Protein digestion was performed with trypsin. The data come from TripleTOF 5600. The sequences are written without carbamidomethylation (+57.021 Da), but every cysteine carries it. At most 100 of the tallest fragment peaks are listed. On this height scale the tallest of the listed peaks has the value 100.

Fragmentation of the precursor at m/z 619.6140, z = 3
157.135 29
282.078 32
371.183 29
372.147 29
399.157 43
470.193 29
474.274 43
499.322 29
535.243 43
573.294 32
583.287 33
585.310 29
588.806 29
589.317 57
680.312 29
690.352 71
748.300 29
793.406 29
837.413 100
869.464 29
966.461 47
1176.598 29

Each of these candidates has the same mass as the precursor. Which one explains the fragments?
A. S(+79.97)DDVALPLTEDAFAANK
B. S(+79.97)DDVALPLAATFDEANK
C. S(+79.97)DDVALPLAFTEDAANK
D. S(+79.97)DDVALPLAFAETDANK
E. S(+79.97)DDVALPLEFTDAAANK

Candidate E. Matched b and y ions stand at 3 for A, 3 for B, 3 for C, 3 for D and 6 for E.

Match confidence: 0.99
Ion assignments: 399.157 b(4)-H3PO4 | 470.193 b(5)-H3PO4 | 474.274 y(5) | 583.287 b(6)-H3PO4 | 588.806 y(11)²⁺ | 690.352 y(7) | 793.406 b(8)-H3PO4 | 837.413 y(8) | 966.461 y(9) | 1176.598 y(11)